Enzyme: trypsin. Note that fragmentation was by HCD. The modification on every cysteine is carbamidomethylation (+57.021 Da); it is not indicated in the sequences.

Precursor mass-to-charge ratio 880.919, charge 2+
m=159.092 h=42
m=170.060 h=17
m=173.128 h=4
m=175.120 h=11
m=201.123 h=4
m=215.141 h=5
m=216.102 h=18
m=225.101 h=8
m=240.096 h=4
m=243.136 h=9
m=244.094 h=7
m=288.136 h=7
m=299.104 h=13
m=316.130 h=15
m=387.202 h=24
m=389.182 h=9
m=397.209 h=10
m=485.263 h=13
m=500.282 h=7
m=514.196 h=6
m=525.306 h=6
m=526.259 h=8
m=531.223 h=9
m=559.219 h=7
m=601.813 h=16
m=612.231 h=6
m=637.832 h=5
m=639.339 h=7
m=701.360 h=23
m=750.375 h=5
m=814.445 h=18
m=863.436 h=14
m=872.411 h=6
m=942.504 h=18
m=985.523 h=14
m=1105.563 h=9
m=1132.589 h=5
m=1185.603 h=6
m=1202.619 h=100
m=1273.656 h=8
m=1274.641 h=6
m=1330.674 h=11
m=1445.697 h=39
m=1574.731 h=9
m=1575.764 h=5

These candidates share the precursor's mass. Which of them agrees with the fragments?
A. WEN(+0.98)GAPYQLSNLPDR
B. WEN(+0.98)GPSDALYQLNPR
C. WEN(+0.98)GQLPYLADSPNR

Result: A, WEN(+0.98)GAPYQLSNLPDR. Series b and y, matched ions: 15 for A, 6 for B and 6 for C.

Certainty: 99%
Labelled peaks:
m/z 1202.619: y10
m/z 159.092: immonium W
m/z 1445.697: y13
m/z 387.202: y3
m/z 701.360: y6
m/z 814.445: y7
m/z 942.504: y8
m/z 601.813: y10++
m/z 316.130: b2
m/z 175.120: y1
m/z 1330.674: y12
m/z 389.182: int. PYQ
m/z 531.223: a5
m/z 1105.563: y9
m/z 1574.731: y14
m/z 1273.656: y11
m/z 559.219: b5
m/z 288.136: a2
m/z 500.282: y4
m/z 244.094: int. N(+0.98)GA
m/z 872.411: p-NH3++
m/z 1185.603: y10-NH3
m/z 201.123: int. LS
m/z 173.128: int. LS-CO